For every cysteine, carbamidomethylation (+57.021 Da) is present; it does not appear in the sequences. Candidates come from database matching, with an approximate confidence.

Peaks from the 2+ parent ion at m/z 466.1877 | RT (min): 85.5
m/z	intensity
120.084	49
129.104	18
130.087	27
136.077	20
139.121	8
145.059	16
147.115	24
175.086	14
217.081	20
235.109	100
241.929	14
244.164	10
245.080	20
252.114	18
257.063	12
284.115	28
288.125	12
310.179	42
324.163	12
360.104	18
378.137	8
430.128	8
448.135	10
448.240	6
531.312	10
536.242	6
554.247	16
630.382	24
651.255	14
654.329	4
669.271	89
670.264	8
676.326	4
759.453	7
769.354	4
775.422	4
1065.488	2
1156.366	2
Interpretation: DFDEDYK 95%
Modified residues: none
Monoisotopic mass: 930.3607 Da
Error: +0.2 ppm
Backbone bonds with an ion: 4 of 6
Precursor neutral mass: 930.361 Da
Cleavage: one end was not made by the enzyme
Order not fixed by the main ion series: D1-F2, E4-D5
Interpreted peaks:
120.084	49	imm F
129.104	18	y1-H2O
130.087	27	y1-NH3
136.077	20	imm Y
139.121	8	none
145.059	16	none
147.115	24	y1
175.086	14	none
217.081	20	none
235.109	100	a2
241.929	14	none
244.164	10	none
245.080	20	internal DE
252.114	18	none
257.063	12	none
284.115	28	none
288.125	12	none
310.179	42	y2
324.163	12	none
360.104	18	internal DED
378.137	8	b3
430.128	8	none
448.135	10	none
448.240	6	none
531.312	10	none
536.242	6	y4-H2O
554.247	16	y4
630.382	24	none
651.255	14	y5-H2O
654.329	4	none
669.271	89	y5
670.264	8	none
676.326	4	none
759.453	7	none
769.354	4	none
775.422	4	none
1065.488	2	none
1156.366	2	none

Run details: Recorded for this sample: organism: Physcomitrella patens. enzyme=trypsin. These spectra were measured on TripleTOF 5600.